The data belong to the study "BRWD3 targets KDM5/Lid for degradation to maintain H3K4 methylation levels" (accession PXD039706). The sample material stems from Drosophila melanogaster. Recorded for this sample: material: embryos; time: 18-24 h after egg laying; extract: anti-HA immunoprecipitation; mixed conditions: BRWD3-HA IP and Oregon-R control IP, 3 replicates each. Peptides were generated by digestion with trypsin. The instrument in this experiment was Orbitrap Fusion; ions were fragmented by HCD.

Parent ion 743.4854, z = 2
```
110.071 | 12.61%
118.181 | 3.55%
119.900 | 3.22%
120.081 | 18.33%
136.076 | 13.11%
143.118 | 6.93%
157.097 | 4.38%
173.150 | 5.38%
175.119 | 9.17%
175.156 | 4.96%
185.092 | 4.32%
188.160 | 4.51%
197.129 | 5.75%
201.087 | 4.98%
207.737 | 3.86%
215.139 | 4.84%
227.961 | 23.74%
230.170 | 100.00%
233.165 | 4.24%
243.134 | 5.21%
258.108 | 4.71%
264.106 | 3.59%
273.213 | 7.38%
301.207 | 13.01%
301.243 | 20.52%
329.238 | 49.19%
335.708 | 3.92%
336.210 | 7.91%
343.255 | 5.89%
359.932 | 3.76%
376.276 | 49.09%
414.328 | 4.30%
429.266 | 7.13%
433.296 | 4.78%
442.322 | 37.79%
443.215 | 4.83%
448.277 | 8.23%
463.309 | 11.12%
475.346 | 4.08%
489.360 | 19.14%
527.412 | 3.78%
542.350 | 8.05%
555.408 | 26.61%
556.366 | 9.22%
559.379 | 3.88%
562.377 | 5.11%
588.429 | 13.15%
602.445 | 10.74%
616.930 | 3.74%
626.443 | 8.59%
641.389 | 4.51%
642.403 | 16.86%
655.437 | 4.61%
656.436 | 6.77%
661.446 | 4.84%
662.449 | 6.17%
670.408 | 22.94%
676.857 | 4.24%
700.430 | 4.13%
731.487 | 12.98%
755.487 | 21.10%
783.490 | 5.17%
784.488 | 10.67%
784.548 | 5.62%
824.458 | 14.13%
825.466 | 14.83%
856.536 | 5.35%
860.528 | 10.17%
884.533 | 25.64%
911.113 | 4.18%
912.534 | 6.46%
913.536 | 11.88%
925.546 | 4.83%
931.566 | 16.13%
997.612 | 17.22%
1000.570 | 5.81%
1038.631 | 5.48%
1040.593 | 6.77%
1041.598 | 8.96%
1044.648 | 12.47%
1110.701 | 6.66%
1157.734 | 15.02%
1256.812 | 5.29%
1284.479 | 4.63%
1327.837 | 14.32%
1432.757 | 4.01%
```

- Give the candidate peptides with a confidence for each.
  (tmt)-VLLAEELIK(tmt)
Probability: 0.99

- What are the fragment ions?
  230.170 → whole tag
329.238 → b1+
376.276 → y1+
442.322 → b2+
555.408 → b3+
884.533 → b6+
755.487 → b5+
301.243 → a1+
489.360 → y2+
997.612 → b7+
931.566 → y6+
1157.734 → y8+
731.487 → y4+
1044.648 → y7+
602.445 → y3+
860.528 → y5+
626.443 → b4+
1110.701 → b8+
856.536 → a6+
443.215 → int LAEE
414.328 → a2+
527.412 → a3+